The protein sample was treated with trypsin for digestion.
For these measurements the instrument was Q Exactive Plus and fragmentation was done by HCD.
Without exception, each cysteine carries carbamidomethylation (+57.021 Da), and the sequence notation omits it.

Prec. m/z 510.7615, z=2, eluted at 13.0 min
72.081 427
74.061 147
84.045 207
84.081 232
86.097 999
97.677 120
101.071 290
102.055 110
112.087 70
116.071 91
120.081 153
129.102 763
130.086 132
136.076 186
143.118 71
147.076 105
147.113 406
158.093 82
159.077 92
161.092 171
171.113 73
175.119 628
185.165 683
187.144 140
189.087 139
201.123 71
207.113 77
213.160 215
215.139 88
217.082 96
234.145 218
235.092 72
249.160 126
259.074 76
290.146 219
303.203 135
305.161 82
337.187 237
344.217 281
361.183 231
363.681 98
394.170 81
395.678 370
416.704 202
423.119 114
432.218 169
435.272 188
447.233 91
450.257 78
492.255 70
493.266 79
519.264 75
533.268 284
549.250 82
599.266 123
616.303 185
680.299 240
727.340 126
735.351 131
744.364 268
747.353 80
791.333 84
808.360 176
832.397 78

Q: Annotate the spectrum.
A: 86.097: immonium L/I, 185.165: a2, 175.119: y1, 72.081: immonium V, 395.678: y7-H2O++, 101.071: immonium Q, 533.268: y5, 744.364: y7-CH4SO, 680.299: y6, 361.183: y3, 290.146: y2, 213.160: b2, 84.045: immonium Q-NH3, 616.303: y6-CH4SO, 808.360: y7, 432.218: y4, 74.061: immonium T, 791.333: y7-NH3, 158.093: y1-NH3, 112.087: immonium R-NH3

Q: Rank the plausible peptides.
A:
1) LVQM[Oxidation]TAADR: confident, 99%

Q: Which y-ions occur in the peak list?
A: y1, y2, y3, y4, y5, y6 and y7.